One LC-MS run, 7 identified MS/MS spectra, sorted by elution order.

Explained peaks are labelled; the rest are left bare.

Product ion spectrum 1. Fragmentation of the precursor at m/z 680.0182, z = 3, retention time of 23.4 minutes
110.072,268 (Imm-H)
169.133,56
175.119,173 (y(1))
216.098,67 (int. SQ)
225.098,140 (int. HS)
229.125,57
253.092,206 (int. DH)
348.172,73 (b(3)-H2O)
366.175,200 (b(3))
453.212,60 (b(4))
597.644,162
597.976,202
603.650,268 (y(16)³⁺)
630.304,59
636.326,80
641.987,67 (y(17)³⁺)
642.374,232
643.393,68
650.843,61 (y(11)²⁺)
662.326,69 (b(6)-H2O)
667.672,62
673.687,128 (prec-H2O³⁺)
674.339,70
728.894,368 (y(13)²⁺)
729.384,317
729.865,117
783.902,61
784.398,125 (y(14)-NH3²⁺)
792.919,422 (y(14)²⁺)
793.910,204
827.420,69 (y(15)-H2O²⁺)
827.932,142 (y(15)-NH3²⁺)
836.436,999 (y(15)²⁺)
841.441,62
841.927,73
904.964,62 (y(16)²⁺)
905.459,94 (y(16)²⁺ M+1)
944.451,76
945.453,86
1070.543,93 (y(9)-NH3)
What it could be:
1. IDHSQVGNVC(+57.02)ERPTVVAR at M+1	90%
Intensity explained: 67%

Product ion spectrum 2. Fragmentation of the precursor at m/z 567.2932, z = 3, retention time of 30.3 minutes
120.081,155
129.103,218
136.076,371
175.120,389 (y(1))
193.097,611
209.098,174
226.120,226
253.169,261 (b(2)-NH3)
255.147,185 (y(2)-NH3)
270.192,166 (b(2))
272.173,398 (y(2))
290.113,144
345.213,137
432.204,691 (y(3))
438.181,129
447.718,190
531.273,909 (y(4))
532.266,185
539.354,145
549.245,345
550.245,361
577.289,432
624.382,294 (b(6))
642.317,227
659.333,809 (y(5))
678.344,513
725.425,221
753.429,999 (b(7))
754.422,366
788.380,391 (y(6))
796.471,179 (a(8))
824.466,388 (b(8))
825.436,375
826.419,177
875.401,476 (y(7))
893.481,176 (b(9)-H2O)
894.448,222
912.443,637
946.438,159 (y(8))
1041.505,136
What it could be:
1. LRPSLGEASEQVC(+57.02)PR at M+1	99%
Intensity explained: 51%

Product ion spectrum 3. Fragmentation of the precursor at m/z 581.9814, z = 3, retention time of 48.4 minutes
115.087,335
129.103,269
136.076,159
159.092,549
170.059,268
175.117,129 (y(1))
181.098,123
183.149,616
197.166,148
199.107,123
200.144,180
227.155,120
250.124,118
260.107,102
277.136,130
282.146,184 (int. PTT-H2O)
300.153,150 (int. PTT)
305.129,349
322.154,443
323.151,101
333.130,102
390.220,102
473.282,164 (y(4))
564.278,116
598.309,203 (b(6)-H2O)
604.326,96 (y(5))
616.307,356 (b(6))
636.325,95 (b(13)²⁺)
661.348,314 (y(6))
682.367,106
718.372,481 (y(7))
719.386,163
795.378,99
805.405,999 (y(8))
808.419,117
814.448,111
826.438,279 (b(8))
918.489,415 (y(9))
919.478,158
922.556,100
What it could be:
1. GMKPTTPIISGGMNALR	99%
Intensity explained: 42%

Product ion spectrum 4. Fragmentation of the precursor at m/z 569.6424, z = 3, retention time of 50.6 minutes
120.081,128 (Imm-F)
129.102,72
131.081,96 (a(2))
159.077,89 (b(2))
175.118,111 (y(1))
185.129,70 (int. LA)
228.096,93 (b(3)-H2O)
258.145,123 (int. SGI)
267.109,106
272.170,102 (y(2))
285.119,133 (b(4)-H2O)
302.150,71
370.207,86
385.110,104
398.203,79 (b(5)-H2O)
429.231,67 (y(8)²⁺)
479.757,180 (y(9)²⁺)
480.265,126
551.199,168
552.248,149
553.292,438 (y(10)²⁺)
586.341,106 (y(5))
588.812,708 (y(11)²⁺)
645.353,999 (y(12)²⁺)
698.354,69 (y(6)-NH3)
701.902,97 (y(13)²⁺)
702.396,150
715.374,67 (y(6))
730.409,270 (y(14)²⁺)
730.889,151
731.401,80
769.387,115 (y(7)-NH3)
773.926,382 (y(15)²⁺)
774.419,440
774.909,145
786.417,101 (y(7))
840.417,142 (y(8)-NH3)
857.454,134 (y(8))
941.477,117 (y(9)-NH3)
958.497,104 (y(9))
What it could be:
1. GTSGILAFTAAETGRPR at M+2	99%
Intensity explained: 73%

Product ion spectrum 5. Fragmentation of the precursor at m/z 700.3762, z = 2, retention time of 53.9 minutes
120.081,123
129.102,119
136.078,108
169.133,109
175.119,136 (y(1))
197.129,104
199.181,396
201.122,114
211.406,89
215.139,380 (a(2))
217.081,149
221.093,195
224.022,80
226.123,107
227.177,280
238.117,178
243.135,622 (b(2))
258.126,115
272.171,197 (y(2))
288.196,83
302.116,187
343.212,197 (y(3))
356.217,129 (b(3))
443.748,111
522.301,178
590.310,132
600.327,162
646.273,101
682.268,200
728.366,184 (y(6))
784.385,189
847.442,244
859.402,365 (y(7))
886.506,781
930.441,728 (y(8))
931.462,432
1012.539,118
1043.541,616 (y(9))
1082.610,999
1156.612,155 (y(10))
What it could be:
1. ELILAMQQEAPR at M+1	98%
Intensity explained: 37%

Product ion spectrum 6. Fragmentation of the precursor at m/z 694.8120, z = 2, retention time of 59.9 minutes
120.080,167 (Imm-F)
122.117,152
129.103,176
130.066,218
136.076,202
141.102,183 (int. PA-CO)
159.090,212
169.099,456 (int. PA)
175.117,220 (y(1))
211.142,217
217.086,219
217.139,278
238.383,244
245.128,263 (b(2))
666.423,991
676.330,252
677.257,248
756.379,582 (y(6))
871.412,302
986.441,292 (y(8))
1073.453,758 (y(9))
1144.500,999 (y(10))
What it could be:
1. FPASN(+0.98)DGFETFR	90%
Intensity explained: 51%

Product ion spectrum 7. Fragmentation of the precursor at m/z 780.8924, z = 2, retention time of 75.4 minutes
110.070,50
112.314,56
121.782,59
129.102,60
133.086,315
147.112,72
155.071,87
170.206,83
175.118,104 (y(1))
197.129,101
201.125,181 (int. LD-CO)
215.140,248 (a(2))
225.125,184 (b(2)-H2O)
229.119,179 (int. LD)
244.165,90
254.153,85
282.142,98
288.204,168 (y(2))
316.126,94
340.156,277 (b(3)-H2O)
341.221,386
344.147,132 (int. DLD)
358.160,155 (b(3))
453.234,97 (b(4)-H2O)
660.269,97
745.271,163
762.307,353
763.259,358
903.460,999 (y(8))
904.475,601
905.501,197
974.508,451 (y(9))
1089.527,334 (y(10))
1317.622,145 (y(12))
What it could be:
1. ELDLDAPGNAFELR at M+1	99%
Intensity explained: 52%

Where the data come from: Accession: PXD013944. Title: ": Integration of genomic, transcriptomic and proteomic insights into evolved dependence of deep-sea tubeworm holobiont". Metaproteomic profiling of the symbiont-bearing trophosome of a methane-seep tubeworm, integrated with symbiont genome and holobiont transcriptome data, to study host-symbiont interdependence. Trophosome tissue from three individuals served as replicates; there are no experimental treatment groups. Recorded for this sample: organism: Paraescarpia echinospica with endosymbiont; material: trophosome; setting: deep-sea cold seep. Enzyme used for proteolysis: trypsin. The instrument used was LTQ Orbitrap.